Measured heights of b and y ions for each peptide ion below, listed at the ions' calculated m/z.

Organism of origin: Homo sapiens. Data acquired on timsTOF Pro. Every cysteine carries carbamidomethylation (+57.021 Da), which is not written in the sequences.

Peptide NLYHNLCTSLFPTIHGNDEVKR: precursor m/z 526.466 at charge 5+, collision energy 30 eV
Mz 228.13 | y 44 | ion b2; Mz 303.21 | y 43 | ion y2; Mz 391.20 | y 27 | ion b3; Mz 402.28 | y 33 | ion y3; Mz 409.21 | y 81 | ion y7(2+); Mz 477.74 | y 76 | ion y8(2+)
Mz 508.73 | y 37 | ion b8(2+); Mz 528.26 | y 52 | ion b4; Mz 531.32 | y 46 | ion y4; Mz 534.28 | y 47 | ion y9(2+); Mz 584.81 | y 58 | ion y10(2+); Mz 633.33 | y 100 | ion y11(2+)
Mz 642.30 | y 14 | ion b5; Mz 646.35 | y 37 | ion y5; Mz 706.87 | y 30 | ion y12(2+); Mz 755.38 | y 44 | ion b6; Mz 760.39 | y 22 | ion y6; Mz 763.41 | y 14 | ion y13(2+)
Mz 817.42 | y 89 | ion y7; Mz 915.41 | y 33 | ion b7; Mz 954.48 | y 59 | ion y8; Mz 1067.56 | y 30 | ion y9

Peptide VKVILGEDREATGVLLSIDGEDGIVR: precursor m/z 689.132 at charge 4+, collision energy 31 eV
Mz 327.24 | y 26 | ion b3; Mz 370.24 | y 33 | ion b7(2+); Mz 387.27 | y 19 | ion y3; Mz 430.71 | y 43 | ion y8(2+); Mz 444.29 | y 30 | ion y4; Mz 487.25 | y 80 | ion y9(2+)
Mz 553.41 | y 42 | ion b5; Mz 559.32 | y 44 | ion y5; Mz 605.84 | y 41 | ion b11(2+); Mz 610.43 | y 20 | ion b6; Mz 656.37 | y 31 | ion b12(2+); Mz 684.88 | y 57 | ion b13(2+)
Mz 688.36 | y 34 | ion y6; Mz 734.41 | y 100 | ion b14(2+); Mz 745.38 | y 49 | ion y7; Mz 790.95 | y 69 | ion b15(2+); Mz 847.50 | y 38 | ion b16(2+); Mz 860.41 | y 68 | ion y8
Mz 891.01 | y 96 | ion b17(2+); Mz 973.49 | y 21 | ion y9; Mz 1060.53 | y 27 | ion y10; Mz 1210.68 | y 30 | ion b11

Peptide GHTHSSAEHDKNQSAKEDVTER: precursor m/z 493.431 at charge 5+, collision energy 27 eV
Mz 260.62 | y 100 | ion b5(2+); Mz 405.21 | y 40 | ion y3; Mz 433.19 | y 30 | ion b4; Mz 504.28 | y 52 | ion y4; Mz 517.76 | y 51 | ion y9(2+); Mz 607.26 | y 32 | ion b6
Mz 619.30 | y 54 | ion y5; Mz 638.81 | y 63 | ion y11(2+); Mz 651.28 | y 30 | ion b12(2+); Mz 702.86 | y 61 | ion y12(2+); Mz 748.35 | y 19 | ion y6; Mz 760.37 | y 14 | ion y13(2+)
Mz 807.34 | y 38 | ion b8; Mz 828.90 | y 60 | ion y14(2+); Mz 947.48 | y 42 | ion y8; Mz 1034.51 | y 25 | ion y9; Mz 1404.71 | y 6 | ion y12

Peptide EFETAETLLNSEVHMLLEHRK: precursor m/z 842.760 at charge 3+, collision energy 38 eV
Mz 277.12 | y 57 | ion b2; Mz 406.16 | y 34 | ion b3; Mz 440.27 | y 32 | ion y3; Mz 463.77 | y 50 | ion y7(2+); Mz 507.21 | y 39 | ion b4; Mz 532.30 | y 54 | ion y8(2+)
Mz 569.32 | y 28 | ion y4; Mz 578.25 | y 53 | ion b5; Mz 682.40 | y 42 | ion y5; Mz 689.87 | y 42 | ion y11(2+); Mz 707.29 | y 30 | ion b6; Mz 746.89 | y 100 | ion y12(2+)
Mz 795.48 | y 21 | ion y6; Mz 803.43 | y 55 | ion y13(2+); Mz 808.34 | y 26 | ion b7; Mz 859.97 | y 63 | ion y14(2+); Mz 910.50 | y 78 | ion y15(2+); Mz 921.42 | y 13 | ion b8
Mz 926.52 | y 25 | ion y7; Mz 975.02 | y 28 | ion y16(2+); Mz 1010.54 | y 42 | ion y17(2+); Mz 1061.06 | y 25 | ion y18(2+); Mz 1063.58 | y 5 | ion y8; Mz 1125.58 | y 42 | ion y19(2+)

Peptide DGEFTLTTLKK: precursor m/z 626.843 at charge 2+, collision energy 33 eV
Mz 275.21 | y 38 | ion y2; Mz 302.10 | y 50 | ion b3; Mz 388.29 | y 32 | ion y3; Mz 449.17 | y 21 | ion b4; Mz 489.34 | y 11 | ion y4; Mz 550.21 | y 35 | ion b5
Mz 590.39 | y 40 | ion y5; Mz 663.30 | y 22 | ion b6; Mz 703.47 | y 85 | ion y6; Mz 804.52 | y 100 | ion y7; Mz 951.59 | y 37 | ion y8; Mz 1080.63 | y 25 | ion y9
Mz 1137.65 | y 28 | ion y10

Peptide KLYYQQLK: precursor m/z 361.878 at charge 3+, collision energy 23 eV
Mz 203.13 | y 82 | ion b3(2+); Mz 242.19 | y 100 | ion b2; Mz 340.19 | y 98 | ion y5(2+); Mz 388.26 | y 82 | ion y3; Mz 405.25 | y 96 | ion b3; Mz 516.31 | y 9 | ion y4
Mz 568.31 | y 86 | ion b4; Mz 679.38 | y 79 | ion y5; Mz 937.51 | y 8 | ion b7

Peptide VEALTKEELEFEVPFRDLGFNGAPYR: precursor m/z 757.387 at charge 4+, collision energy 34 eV
Mz 229.12 | y 46 | ion b2; Mz 300.16 | y 42 | ion b3; Mz 386.22 | y 61 | ion b7(2+); Mz 413.24 | y 72 | ion b4; Mz 435.24 | y 47 | ion y3; Mz 506.27 | y 40 | ion y4
Mz 563.29 | y 45 | ion y5; Mz 571.80 | y 32 | ion b10(2+); Mz 633.32 | y 43 | ion y11(2+); Mz 642.38 | y 38 | ion b6; Mz 645.33 | y 46 | ion b11(2+); Mz 677.34 | y 28 | ion y6
Mz 706.86 | y 37 | ion y12(2+); Mz 709.86 | y 57 | ion b12(2+); Mz 755.38 | y 100 | ion y13(2+); Mz 771.42 | y 49 | ion b7; Mz 804.92 | y 63 | ion y14(2+); Mz 869.44 | y 45 | ion y15(2+)
Mz 881.43 | y 39 | ion y8; Mz 881.45 | y 37 | ion b15(2+); Mz 900.47 | y 37 | ion b8; Mz 942.97 | y 46 | ion y16(2+); Mz 959.50 | y 34 | ion b16(2+); Mz 994.51 | y 28 | ion y9
Mz 1007.49 | y 36 | ion y17(2+); Mz 1013.55 | y 30 | ion b9; Mz 1064.04 | y 63 | ion y18(2+); Mz 1102.07 | y 6 | ion b19(2+); Mz 1109.54 | y 31 | ion y10; Mz 1142.59 | y 31 | ion b10

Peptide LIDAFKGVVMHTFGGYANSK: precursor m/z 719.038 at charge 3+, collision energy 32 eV
Mz 342.20 | y 54 | ion b3; Mz 348.19 | y 35 | ion y3; Mz 419.22 | y 48 | ion y4; Mz 422.20 | y 21 | ion y8(2+); Mz 472.28 | y 22 | ion b9(2+); Mz 541.26 | y 61 | ion y10(2+)
Mz 560.31 | y 42 | ion b5; Mz 582.29 | y 43 | ion y5; Mz 606.33 | y 60 | ion b11(2+); Mz 606.78 | y 74 | ion y11(2+); Mz 639.31 | y 29 | ion y6; Mz 656.31 | y 44 | ion y12(2+)
Mz 656.86 | y 59 | ion b12(2+); Mz 696.33 | y 63 | ion y7; Mz 705.85 | y 47 | ion y13(2+); Mz 730.39 | y 61 | ion b13(2+); Mz 734.36 | y 62 | ion y14(2+); Mz 745.42 | y 79 | ion b7
Mz 787.41 | y 40 | ion b15(2+); Mz 798.40 | y 32 | ion y15(2+); Mz 843.40 | y 100 | ion y8; Mz 844.49 | y 57 | ion b8; Mz 904.46 | y 52 | ion b17(2+); Mz 907.46 | y 50 | ion y17(2+)
Mz 943.56 | y 60 | ion b9; Mz 944.45 | y 29 | ion y9; Mz 964.97 | y 81 | ion y18(2+); Mz 1021.51 | y 42 | ion y19(2+); Mz 1074.60 | y 12 | ion b10; Mz 1212.55 | y 31 | ion y11

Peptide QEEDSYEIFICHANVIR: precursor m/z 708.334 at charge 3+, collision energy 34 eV
Mz 258.11 | y 19 | ion b2; Mz 288.20 | y 20 | ion y2; Mz 355.21 | y 20 | ion y6(2+); Mz 387.15 | y 16 | ion b3; Mz 387.27 | y 12 | ion y3; Mz 435.22 | y 32 | ion y7(2+)
Mz 491.77 | y 26 | ion y8(2+); Mz 501.31 | y 57 | ion y4; Mz 502.18 | y 14 | ion b4; Mz 565.30 | y 57 | ion y9(2+); Mz 572.35 | y 25 | ion y5; Mz 589.21 | y 36 | ion b5
Mz 621.84 | y 22 | ion y10(2+); Mz 686.36 | y 32 | ion y11(2+); Mz 709.41 | y 100 | ion y6; Mz 767.90 | y 39 | ion y12(2+); Mz 811.41 | y 34 | ion y13(2+); Mz 868.92 | y 29 | ion y14(2+)
Mz 869.44 | y 54 | ion y7; Mz 881.32 | y 13 | ion b7; Mz 933.45 | y 19 | ion y15(2+); Mz 982.53 | y 19 | ion y8; Mz 994.40 | y 14 | ion b8; Mz 997.97 | y 29 | ion y16(2+)
Mz 1129.59 | y 24 | ion y9; Mz 1242.68 | y 11 | ion y10; Mz 1371.72 | y 18 | ion y11

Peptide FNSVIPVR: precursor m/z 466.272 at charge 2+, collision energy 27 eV
Mz 349.15 | y 91 | ion b3; Mz 371.24 | y 68 | ion y3; Mz 484.32 | y 100 | ion y4; Mz 583.39 | y 85 | ion y5; Mz 670.42 | y 67 | ion y6; Mz 784.47 | y 14 | ion y7